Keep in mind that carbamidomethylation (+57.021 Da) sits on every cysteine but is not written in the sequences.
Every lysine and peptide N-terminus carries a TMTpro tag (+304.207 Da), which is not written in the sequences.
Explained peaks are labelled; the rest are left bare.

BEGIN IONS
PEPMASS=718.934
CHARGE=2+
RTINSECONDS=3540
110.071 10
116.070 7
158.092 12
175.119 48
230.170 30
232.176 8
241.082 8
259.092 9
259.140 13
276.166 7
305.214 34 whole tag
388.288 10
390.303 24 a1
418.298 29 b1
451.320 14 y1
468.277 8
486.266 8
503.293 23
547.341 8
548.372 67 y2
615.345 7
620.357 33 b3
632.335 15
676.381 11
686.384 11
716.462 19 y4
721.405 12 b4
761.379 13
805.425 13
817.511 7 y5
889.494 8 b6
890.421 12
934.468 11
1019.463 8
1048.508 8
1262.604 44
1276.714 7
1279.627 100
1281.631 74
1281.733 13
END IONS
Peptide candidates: {"LSDTPAPK": "99%"}
Modifications: only the fixed ones
Chemical formula: C52[13C]14H111N11[15N]4O19
Monoisotopic mass: 1435.8532 Da
Measured neutral mass: 1435.853 Da
Further peaks fit a co-eluting peptide: LEEEENLTR (2+, m/z 718.88): y1 175.119, y2 276.166, y4 503.293, b2 547.341, y5 632.335, b3 676.381, y6 761.379, b4 805.425, y7 890.421, b5 934.468, y8 1019.463, b6 1048.508

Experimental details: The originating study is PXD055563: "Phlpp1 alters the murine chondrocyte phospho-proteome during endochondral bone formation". The sample originates from Mus musculus. Peptides were produced with trypsin as the protease. Mass spectrometer used: Orbitrap Fusion Lumos.